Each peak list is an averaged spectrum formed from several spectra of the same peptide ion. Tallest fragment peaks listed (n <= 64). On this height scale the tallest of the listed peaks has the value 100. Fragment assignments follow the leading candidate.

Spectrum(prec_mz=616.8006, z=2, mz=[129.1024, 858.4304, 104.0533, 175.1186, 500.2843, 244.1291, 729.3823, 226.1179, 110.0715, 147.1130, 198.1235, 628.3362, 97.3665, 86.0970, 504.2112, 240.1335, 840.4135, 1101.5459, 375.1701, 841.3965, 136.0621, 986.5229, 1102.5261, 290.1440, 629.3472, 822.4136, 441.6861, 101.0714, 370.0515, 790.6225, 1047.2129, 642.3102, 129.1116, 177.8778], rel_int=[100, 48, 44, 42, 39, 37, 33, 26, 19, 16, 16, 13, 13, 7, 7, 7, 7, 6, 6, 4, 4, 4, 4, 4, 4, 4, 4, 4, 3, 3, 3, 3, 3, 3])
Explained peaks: 86.0970: imm L/I, 101.0714: imm Q, 104.0533: imm M, 129.1116: imm R, 175.1186: y1+, 198.1235: internal-QP-CO, 226.1179: internal-QP, 244.1291: internal-N(+0.98)K, 290.1440: y2+, 375.1701: b3+, 500.2843: y4+, 504.2112: b4+, 628.3362: y5+, 629.3472: y5+ isotope, 729.3823: y6+, 840.4135: y7-H2O+, 841.3965: y7-NH3+, 858.4304: y7+, 986.5229: y8+, 1101.5459: y9+
Suggested sequence: MN(+0.98)KETQPIDR
ID confidence: 0.99
Molecular formula: C50H85N15O19S | Monoisotopic mass: 1231.5867 Da | Intensity explained: 65%

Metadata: Species sampled: Escherichia coli. Method used for fragmentation: HCD.